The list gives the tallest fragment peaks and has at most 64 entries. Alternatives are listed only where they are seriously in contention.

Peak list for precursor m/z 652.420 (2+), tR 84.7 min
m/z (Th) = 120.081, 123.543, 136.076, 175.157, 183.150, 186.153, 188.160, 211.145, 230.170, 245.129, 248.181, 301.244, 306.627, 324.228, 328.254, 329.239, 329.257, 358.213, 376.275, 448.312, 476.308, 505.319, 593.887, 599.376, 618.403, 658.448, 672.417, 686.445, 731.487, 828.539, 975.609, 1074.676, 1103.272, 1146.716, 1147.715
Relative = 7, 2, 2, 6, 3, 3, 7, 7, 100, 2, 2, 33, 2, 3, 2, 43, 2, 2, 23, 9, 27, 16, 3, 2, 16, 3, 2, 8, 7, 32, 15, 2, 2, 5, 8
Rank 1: [TMT6plex]-VFPLLEK[TMT6plex]
Confidence in the match: secure
Mods: a TMT 6/10/11-plex tag on the N-terminus and a TMT 6/10/11-plex tag on K7
Elemental formula: C58[13C]8H108N10[15N]2O14
Calculated mass: 1302.8317 Da
Share of listed intensity explained: 87%
Bonds covered: 6 of 6
Residues the ladder does not order: none
Peak assignments: 120.08 is imm(F), 183.15 is PL-CO internal, 211.15 is PL internal, 230.17 is cleaved tag, 245.13 is FP internal, 301.24 is a1, 324.23 is PLL internal, 329.24 is b1, 358.21 is FPL internal, 376.28 is y1, 448.31 is a2, 476.31 is b2, 505.32 is y2, 618.40 is y3, 658.45 is a4, 686.45 is b4, 731.49 is y4, 828.54 is y5, 975.61 is y6

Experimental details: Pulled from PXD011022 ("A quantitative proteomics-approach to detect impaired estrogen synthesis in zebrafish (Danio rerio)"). The sample was taken from Danio rerio. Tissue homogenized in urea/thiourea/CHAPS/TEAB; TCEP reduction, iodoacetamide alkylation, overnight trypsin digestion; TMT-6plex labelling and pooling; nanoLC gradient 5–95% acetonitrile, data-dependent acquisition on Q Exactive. The sample: material: liver; time: 21 days exposure. Enzymatic digestion was performed using trypsin. For these measurements the instrument was Q Exactive.